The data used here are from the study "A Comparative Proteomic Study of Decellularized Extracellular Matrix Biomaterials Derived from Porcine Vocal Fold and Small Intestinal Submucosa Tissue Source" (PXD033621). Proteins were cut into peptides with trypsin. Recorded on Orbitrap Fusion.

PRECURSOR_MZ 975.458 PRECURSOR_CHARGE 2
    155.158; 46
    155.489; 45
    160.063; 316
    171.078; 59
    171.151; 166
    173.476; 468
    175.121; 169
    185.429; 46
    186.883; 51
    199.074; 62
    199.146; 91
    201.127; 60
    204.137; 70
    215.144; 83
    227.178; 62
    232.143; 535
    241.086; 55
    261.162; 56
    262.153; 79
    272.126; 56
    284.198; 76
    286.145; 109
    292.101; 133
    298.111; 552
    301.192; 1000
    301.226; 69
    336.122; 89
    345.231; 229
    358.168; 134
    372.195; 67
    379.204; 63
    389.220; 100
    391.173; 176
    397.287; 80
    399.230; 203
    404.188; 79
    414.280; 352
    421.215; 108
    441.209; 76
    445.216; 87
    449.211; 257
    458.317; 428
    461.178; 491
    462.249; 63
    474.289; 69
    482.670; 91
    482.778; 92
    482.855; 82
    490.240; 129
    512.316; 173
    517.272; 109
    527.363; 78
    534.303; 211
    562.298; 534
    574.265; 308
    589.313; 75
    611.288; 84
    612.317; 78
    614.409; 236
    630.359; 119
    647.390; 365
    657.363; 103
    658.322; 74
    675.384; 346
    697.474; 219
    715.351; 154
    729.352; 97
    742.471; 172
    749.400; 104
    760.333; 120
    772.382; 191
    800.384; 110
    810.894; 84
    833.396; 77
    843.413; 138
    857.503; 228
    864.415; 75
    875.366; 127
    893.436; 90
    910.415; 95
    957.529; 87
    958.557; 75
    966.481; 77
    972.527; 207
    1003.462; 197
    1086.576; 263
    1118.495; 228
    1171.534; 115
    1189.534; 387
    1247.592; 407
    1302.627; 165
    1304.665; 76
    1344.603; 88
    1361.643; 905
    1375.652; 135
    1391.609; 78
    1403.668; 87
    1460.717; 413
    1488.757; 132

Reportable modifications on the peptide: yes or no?
The answer is yes: oxidation on M5 and carboxymethylation on C8.

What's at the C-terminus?
It is arginine (R).

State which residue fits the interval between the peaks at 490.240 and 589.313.
Measured gap 99.073 versus residue mass 99.068: a match to valine (V).

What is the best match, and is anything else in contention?
VVSGM[Oxidation]VNC[Carboxymethyl]NDDQGVLLGR, probability 0.99

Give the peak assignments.
y12: 1361.643
y2: 232.143
y4: 458.317
y13: 1460.717
y11: 1247.592
y10: 1086.576
y6: 614.409
y3: 345.231
y8: 857.503
y9: 972.527
y7: 742.471
y1: 175.121
a2: 171.151
b5: 490.240
b2: 199.146
y12-NH3: 1344.603
b6: 589.313
a5: 462.249

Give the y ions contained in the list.
y1, y2, y3, y4, y6, y7, y8, y9, y10, y11, y12 and y13.

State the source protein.
Protein-glutamine gamma-glutamyltransferase 2 (TGM2, A0A8D0VPR5), residues 232 to 249; it is shared, with other genes numbering 4.

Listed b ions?
b2, b5 and b6.

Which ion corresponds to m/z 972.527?
The identity of the m/z 972.527 peak is y9: the last 9 residues (DDQGVLLGR), charge 1+.